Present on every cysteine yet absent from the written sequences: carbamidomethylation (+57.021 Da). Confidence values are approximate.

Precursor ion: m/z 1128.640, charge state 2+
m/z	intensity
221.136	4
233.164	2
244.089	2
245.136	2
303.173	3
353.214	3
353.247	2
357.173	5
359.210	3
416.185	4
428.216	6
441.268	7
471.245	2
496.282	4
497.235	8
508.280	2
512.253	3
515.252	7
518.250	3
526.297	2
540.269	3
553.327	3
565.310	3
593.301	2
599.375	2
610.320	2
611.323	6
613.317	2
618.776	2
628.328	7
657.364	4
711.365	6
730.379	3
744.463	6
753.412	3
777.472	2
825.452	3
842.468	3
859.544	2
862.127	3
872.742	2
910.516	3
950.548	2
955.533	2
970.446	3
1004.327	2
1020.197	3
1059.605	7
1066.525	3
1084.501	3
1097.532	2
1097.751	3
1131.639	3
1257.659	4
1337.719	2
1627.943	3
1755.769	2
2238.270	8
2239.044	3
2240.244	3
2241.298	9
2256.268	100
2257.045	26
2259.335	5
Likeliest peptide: QDIASLTLLEISDLNELLKK (confidence 90%)
PTMs: none
Monoisotopic mass: 2255.2624 Da
Backbone bonds with an ion: 9 of 19
Species: Homo sapiens
Precursor neutral mass: 2255.265 Da
Peak labels: 244.089 (b2); 357.173 (b3); 428.216 (b4); 497.235 (b5-H2O); 515.252 (b5); 610.320 (b6-H2O); 628.328 (b6); 711.365 (b7-H2O); 744.463 (y6); 842.468 (b8); 950.548 (y17^2); 955.533 (b9); 1059.605 (y9); 2256.268 (parent)

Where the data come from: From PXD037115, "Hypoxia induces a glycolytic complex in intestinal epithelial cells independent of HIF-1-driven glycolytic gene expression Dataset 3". organism=Homo sapiens. Sample conditions: strain: Caco-2; material: cells. Proteins were digested with trypsin. Tandem mass spectra were obtained on Q Exactive. Fragment peaks have been charge-reduced to 1+ wherever their charge could be determined.